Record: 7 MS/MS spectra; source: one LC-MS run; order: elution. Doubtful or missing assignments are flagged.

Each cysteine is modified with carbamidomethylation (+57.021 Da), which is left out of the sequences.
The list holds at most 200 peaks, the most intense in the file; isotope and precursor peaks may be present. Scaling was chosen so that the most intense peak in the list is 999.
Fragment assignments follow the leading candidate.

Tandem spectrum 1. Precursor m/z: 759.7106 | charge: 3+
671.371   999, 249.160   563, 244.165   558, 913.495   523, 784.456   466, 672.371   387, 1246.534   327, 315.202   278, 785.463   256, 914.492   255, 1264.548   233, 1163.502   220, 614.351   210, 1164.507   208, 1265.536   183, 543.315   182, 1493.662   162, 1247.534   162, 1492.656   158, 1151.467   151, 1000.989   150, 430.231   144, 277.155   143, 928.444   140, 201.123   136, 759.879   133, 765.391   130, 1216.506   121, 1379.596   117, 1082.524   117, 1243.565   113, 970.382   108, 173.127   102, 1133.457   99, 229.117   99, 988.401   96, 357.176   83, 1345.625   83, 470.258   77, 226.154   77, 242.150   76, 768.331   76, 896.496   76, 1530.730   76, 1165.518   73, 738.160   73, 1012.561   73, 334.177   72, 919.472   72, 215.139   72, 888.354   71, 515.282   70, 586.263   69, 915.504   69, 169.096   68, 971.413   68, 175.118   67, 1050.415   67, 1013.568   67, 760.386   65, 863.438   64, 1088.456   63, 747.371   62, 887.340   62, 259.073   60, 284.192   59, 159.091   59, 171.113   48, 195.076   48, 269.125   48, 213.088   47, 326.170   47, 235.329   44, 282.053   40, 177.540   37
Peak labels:
ion	m/z
y2	244.165
y3	315.202
y4	430.231
y5	543.315
y6	614.351
y7	671.371
y8	784.456
y9	913.495
y10	1012.561
b2	277.155
b3	334.177
b10	1163.502
b11	1264.548
b13	1492.656
y2-H2O	226.154
b11-H2O	1246.534
a2	249.160
int AP	169.096
int LG	171.113
int TV-CO	173.127
int TV	201.123
int VE	229.117
int LGA	242.150
int GALD	357.176
y7 iso1	672.371
y8 iso1	785.463
y9 iso1	914.492
y10 iso1	1013.568
b10 iso1	1164.507
b10 iso2	1165.518
b11-H2O iso1	1247.534
b13 iso1	1493.662
Top hit: IYGYLHDN(+0.98)GETVELGALDAPK with an M+1 precursor - fairly confident
Monoisotopic mass: 2275.1008 Da; Source protein: Ferritin (HMP0721_1703, E6MHZ8); Organism: Pseudoramibacter alactolyticus; Residues the ladder does not order: I1-Y2, Y4-E10, P20-K21

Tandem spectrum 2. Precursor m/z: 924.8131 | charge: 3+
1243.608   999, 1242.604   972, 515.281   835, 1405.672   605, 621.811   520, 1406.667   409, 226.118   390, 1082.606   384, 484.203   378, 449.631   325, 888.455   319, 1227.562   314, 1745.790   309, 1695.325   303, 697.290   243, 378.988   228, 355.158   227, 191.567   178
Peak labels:
ion	m/z
y5	515.281
y8	888.455
y11	1242.604
y11(2+)	621.811
y12	1405.672
b10	1082.606
int PQ	226.118
int PQEE	484.203
y11 iso1	1243.608
y12 iso1	1406.667
Top hit: AQDALKWGLVNAVYPQEELMPAAEK with an M+1 precursor - tentative

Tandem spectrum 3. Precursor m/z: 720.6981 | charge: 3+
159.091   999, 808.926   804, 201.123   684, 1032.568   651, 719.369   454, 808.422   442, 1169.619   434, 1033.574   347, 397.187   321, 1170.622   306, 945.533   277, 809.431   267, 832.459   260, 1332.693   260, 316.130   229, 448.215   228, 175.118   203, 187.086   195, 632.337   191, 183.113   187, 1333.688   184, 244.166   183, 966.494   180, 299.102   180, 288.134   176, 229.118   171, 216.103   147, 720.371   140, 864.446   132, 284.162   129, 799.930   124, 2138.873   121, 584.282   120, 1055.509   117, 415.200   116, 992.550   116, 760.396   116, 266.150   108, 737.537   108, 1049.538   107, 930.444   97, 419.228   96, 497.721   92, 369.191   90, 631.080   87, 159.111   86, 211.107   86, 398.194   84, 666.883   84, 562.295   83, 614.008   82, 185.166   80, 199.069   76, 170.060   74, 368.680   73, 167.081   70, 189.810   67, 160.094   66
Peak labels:
ion	m/z
y1	175.118
y4	448.215
y6	632.337
y8	832.459
y9	945.533
y10	1032.568
y11	1169.619
y12	1332.693
y15(2+)	808.422
b2	229.118
b3	415.200
y16-NH3(2+)	864.446
b2-H2O	211.107
b3-H2O	397.187
a2	201.123
int PSV-H2O	266.150
int PSV	284.162
int WE-CO	288.134
int WE	316.130
int PSVYH	584.282
W immonium	159.091
W immonium iso1	160.094
b3-H2O iso1	398.194
y15(2+) iso1	808.926
y15(2+) iso2	809.431
y10 iso1	1033.574
y11 iso1	1170.622
y12 iso1	1333.688
Top hit: EVWEPSVYHSLLSALSADR with an M+1 precursor - confident
Monoisotopic mass: 2158.0695 Da; Source protein: DUF234 domain-containing protein (HMP0721_0828, E6MFR7); Organism: Pseudoramibacter alactolyticus; Residues the ladder does not order: E1-V2, P5-V7, L12-S13, A14-L15, S16-D18

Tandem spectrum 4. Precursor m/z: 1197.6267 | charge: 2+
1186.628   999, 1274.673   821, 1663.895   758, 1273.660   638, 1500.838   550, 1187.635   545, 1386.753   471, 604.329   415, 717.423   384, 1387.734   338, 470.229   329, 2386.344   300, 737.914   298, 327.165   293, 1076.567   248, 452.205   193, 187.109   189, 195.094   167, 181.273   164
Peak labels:
ion	m/z
y6	604.329
y12	1186.628
y13	1273.660
y14	1386.753
y2-NH3	187.109
b4-H2O	327.165
y12 iso1	1187.635
y13 iso1	1274.673
Top hit: SGTVSADIYLLSPETAAISAIEGK with an M+1 precursor - tentative

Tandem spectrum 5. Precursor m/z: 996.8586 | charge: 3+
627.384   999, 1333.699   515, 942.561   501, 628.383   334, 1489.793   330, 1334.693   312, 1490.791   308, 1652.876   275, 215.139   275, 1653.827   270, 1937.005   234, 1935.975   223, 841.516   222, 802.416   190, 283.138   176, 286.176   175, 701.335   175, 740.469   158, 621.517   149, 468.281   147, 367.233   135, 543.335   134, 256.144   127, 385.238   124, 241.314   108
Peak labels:
ion	m/z
y5	627.384
y6	740.469
y7	841.516
y8	942.561
y11	1333.699
y13	1489.793
y16	1935.975
b2	215.139
b3	286.176
b4	385.238
b4-H2O	367.233
b5-H2O	468.281
int ANP	283.138
y5 iso1	628.383
y11 iso1	1334.693
y13 iso1	1490.791
Top hit: TIAVTVANPANPWYGVDFETTIPELIR with an M+1 precursor - fairly confident
Monoisotopic mass: 2986.5440 Da; Source protein: pyridoxal kinase (HMP0721_1748, E6MIB3); Organism: Pseudoramibacter alactolyticus; Residues the ladder does not order: T1-I2, T5-N11, P12-Y14, G15-V16, D17-E19, P23-R27

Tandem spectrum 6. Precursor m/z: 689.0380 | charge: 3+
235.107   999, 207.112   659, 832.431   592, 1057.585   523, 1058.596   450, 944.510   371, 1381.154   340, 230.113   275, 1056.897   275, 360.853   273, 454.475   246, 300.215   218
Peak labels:
ion	m/z
y8	944.510
y9	1057.585
b2	235.107
a2	207.112
int TQ	230.113
y9 iso1	1058.596
Top hit: AYVTQVACILLFAMHLGR with an M+2 precursor - tentative

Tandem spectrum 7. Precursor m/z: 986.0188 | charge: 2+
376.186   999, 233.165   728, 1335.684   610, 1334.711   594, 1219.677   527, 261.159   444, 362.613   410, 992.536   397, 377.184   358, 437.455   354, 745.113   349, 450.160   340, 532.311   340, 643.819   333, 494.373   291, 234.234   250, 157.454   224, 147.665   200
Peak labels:
ion	m/z
y5	532.311
y9	992.536
y12	1219.677
y13	1334.711
b2	261.159
b3	376.186
a2	233.165
Top hit: IFDFLN(+0.98)GAVFALEGTINK with an M+1 precursor - leaning

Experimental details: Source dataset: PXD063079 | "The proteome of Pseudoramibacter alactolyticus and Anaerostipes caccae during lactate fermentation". The study's record names Anaerostipes caccae and Pseudoramibacter alactolyticus. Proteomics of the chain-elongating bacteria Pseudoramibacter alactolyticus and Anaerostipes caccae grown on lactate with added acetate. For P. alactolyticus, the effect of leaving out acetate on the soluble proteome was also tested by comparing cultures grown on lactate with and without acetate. Experimental condition: material: cells; time: mid-exponential phase. Proteolysis: trypsin. Measured on Q Exactive (HCD).